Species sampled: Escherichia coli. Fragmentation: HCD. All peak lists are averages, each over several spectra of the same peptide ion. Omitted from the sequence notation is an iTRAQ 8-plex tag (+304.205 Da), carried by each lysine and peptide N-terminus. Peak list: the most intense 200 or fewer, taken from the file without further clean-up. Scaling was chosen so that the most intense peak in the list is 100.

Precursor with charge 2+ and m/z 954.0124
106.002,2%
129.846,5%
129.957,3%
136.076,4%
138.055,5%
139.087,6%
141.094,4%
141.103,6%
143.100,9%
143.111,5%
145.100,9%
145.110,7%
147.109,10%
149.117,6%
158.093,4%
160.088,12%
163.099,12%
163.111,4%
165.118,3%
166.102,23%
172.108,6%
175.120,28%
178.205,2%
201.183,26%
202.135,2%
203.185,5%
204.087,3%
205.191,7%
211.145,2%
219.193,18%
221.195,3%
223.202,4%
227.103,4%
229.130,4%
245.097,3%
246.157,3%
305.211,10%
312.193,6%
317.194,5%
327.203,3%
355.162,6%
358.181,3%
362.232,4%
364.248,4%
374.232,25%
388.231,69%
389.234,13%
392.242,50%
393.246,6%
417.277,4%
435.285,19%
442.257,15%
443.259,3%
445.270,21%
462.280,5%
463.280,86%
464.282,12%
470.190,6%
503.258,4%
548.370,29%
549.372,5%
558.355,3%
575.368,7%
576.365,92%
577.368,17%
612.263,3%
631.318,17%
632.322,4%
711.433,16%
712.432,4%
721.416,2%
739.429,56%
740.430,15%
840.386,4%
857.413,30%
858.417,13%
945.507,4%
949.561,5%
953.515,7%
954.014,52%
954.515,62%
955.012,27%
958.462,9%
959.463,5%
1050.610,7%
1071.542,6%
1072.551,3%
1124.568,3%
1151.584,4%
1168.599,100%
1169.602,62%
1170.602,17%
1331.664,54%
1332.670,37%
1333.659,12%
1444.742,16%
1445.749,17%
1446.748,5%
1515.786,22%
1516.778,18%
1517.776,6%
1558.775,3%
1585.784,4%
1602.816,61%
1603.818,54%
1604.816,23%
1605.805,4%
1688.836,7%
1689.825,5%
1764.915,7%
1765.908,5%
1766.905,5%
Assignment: SAIYPLTPEQDAAAR
Posterior probability: 99%
Molecular formula: C77[13C]7H135N22[15N]O27
Calculated monoisotopic mass: 1906.0103 Da
Source protein: Peptide methionine sulfoxide reductase MsrA (msrA, P0A744)
Location: 137-151
Fragment assignments: 175.12 = y(1)+, 246.16 = y(2)+, 317.19 = y(3)+, 388.23 = y(4)+, 503.26 = y(5)+, 631.32 = y(6)+, 857.41 = y(8)+, 958.46 = y(9)+, 1071.54 = y(10)+, 1168.60 = y(11)+, 1331.66 = y(12)+, 1444.74 = y(13)+, 1515.79 = y(14)+, 392.24 = b(1)+, 463.28 = b(2)+, 576.37 = b(3)+, 739.43 = b(4)+, 949.56 = b(6)+, 1050.61 = b(7)+, 158.09 = y(1)-NH3+, 229.13 = y(2)-NH3+, 840.39 = y(8)-NH3+, 1151.58 = y(11)-NH3+, 445.27 = b(2)-H2O+, 558.36 = b(3)-H2O+, 721.42 = b(4)-H2O+, 364.25 = a(1)+, 435.29 = a(2)+, 548.37 = a(3)+, 711.43 = a(4)+, 945.51 = precursor-NH3++, 954.01 = precursor++, 211.15 = int PL, 227.10 = int PE, 312.19 = int PLT, 355.16 = int PEQ, 470.19 = int PEQD, 612.26 = int PEQDAA, 136.08 = Y immonium, 305.21 = tag ion, 389.23 = y(4)+ M+1, 393.25 = b(1)+ M+1, 464.28 = b(2)+ M+1, 549.37 = a(3)+ M+1, 577.37 = b(3)+ M+1, 632.32 = y(6)+ M+1, 712.43 = a(4)+ M+1, 740.43 = b(4)+ M+1, 858.42 = y(8)+ M+1, 954.52 = precursor++ M+1, 955.01 = precursor++ M+2, 959.46 = y(9)+ M+1, 1072.55 = y(10)+ M+1, 1169.60 = y(11)+ M+1, 1170.60 = y(11)+ M+2, 1332.67 = y(12)+ M+1, 1333.66 = y(12)+ M+2, 1445.75 = y(13)+ M+1, 1446.75 = y(13)+ M+2, 1516.78 = y(14)+ M+1, 1517.78 = y(14)+ M+2